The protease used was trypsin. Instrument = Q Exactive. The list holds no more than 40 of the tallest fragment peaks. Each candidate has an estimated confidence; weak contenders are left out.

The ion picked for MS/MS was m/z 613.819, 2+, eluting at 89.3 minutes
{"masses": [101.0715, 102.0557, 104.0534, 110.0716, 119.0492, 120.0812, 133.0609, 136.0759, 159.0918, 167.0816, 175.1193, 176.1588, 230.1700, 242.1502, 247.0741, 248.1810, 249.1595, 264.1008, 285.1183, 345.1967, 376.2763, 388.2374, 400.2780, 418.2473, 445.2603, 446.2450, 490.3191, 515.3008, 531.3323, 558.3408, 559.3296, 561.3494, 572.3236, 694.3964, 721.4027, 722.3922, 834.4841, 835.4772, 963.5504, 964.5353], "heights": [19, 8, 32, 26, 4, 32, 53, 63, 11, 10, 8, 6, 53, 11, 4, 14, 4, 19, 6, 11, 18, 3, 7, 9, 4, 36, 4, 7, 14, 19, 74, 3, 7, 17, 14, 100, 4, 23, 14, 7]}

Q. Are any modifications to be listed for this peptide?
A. Yes, report a TMT 6/10/11-plex tag on the N-terminus.

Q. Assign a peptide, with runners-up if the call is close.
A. [TMT6plex]-NTLYLEMN
Match confidence: firm, 98%

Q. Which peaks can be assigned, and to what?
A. 133.0609 (y1), 264.1008 (y2), 445.2603 (b2), 558.3408 (b3), 721.4027 (b4), 834.4841 (b5), 963.5504 (b6), 247.0741 (y2-NH3), 102.0557 (imm(E)), 104.0534 (imm(M)), 136.0759 (imm(Y)), 230.1700 (tag ion)

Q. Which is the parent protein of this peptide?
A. IgH variable region (A0A291NGW7), residues 96 to 103.

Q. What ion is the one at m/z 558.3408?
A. The peak at m/z 558.3408 is the ion b3, which here means the first 3 residues (NTL), charge 1+.

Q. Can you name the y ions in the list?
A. y1 and y2.

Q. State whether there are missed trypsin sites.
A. None.